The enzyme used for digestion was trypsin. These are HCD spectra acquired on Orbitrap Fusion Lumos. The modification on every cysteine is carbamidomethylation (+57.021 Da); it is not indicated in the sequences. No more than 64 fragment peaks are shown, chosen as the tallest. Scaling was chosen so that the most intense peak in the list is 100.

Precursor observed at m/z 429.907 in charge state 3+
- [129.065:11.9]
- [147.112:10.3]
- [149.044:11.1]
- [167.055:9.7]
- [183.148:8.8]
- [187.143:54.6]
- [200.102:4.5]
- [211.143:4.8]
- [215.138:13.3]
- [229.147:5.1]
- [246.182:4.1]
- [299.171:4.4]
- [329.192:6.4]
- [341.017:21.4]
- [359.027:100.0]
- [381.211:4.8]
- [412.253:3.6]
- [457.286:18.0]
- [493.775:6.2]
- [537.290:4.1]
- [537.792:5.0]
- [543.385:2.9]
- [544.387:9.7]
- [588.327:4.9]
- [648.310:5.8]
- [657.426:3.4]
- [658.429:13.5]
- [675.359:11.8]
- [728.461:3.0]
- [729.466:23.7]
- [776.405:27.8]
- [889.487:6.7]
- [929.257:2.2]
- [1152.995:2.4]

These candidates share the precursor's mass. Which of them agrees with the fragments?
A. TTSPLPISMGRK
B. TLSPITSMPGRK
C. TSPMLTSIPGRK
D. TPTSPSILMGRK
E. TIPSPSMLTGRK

B, which is TLSPITSMPGRK. Looking at matched b and y ions, we get 1 for A, 10 for B, 3 for C, 1 for D and 4 for E.

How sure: secure
Assignments: y1+ 147.11, y4+ 457.29, y4++ 229.15, y5+ 588.33, y6+ 675.36, y7+ 776.41, y8+ 889.49, y9++ 493.78, y10++ 537.29, b2+ 215.14, b4-H2O+ 381.21, a2+ 187.14, y10++ isotope 537.79
Likely co-fragmented peptide: GAANALLVK (2+, m/z 428.77): b2+ 129.07, b3+ 200.10, y2+ 246.18, y5+ 543.39, y6+ 657.43, y7+ 728.46